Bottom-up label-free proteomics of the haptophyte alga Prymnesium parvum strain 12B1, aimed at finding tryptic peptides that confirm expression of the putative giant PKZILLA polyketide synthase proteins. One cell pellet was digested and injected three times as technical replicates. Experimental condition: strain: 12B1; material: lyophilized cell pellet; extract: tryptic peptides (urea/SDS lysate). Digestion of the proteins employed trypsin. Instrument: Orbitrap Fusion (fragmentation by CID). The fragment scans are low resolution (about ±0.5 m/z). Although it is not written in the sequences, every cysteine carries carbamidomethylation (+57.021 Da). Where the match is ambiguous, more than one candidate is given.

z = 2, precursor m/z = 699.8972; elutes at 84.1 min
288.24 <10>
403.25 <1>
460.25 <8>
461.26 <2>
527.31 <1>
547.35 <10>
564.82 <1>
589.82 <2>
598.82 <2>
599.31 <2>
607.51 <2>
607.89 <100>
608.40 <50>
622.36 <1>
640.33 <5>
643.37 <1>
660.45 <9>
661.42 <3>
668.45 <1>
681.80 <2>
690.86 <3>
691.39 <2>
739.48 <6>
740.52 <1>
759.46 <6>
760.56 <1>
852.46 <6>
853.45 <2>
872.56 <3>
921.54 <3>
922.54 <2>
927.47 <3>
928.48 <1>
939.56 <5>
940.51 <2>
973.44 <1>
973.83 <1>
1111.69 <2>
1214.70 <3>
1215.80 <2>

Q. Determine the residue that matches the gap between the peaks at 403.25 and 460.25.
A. Delta = 57.00; match: glycine (G) (residue mass 57.02).

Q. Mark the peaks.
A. 288.24 = y2, 403.25 = y3, 460.25 = y4, 547.35 = y5, 660.45 = y6, 759.46 = y7, 872.56 = y8, 1214.70 = y12, 607.89 = y12(2+), 527.31 = b6, 640.33 = b7, 739.48 = b8, 852.46 = b9, 939.56 = b10, 1111.69 = b12, 598.82 = y12-H2O(2+), 622.36 = b7-H2O, 921.54 = b10-H2O, 690.86 = prec-H2O(2+), 461.26 = y4+i, 661.42 = y6+i, 740.52 = b8+i, 760.56 = y7+i, 853.45 = b9+i, 922.54 = b10-H2O+i, 940.51 = b10+i, 1215.80 = y12+i

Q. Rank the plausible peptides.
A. LAPGSTLVLSGDLR
Conf.: firm, 99%
Could also be: none